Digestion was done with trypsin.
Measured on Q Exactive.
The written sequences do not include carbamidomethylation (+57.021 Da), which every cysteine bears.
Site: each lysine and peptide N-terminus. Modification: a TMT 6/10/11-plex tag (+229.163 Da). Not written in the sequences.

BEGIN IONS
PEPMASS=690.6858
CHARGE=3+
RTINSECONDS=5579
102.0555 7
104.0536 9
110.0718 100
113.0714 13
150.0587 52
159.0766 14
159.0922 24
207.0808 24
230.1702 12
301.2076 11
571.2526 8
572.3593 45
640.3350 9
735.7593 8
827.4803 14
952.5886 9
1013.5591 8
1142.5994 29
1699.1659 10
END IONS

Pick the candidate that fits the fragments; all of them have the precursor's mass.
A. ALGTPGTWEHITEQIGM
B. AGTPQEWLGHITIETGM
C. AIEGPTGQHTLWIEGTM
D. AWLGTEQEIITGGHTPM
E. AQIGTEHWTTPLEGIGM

Candidate A. For the b and y ions, the match counts are 8 for A, 3 for B, 2 for C, 2 for D and 3 for E.

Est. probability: 0.99
Matched peaks: 150.0587 [y(1)] | 207.0808 [y(2)] | 301.2076 [b(1)] | 572.3593 [b(4)] | 827.4803 [b(7)] | 1013.5591 [b(8)] | 1142.5994 [b(9)] | 640.3350 [b(10)++] | 159.0766 [internal GT] | 571.2526 [internal PGTWE] | 102.0555 [Imm-E] | 104.0536 [Imm-M] | 110.0718 [Imm-H] | 159.0922 [Imm-W] | 230.1702 [cleaved tag]